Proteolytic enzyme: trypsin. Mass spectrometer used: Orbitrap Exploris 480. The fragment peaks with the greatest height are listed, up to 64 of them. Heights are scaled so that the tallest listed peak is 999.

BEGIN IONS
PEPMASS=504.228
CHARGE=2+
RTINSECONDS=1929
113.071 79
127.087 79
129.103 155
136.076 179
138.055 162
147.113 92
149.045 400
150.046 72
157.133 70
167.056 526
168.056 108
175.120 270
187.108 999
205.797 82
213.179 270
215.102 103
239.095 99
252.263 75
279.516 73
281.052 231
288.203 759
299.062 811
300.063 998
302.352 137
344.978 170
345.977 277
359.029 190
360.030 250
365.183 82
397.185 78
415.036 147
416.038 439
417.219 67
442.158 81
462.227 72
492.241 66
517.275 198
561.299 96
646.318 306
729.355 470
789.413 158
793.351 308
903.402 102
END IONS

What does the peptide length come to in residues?
Length: 8 residues.

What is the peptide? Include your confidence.
- DVM(+15.99)ENDIR	0.99

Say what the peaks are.
175.120 is y1, 187.108 is a2, 215.102 is b2, 288.203 is y2, 365.183 is y6-CH4SO^2+, 397.185 is y6^2+, 517.275 is y4, 646.318 is y5, 729.355 is y6-CH4SO, 793.351 is y6

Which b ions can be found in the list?
b2.

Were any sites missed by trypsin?
None present.

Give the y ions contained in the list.
y1, y2, y4, y5 and y6.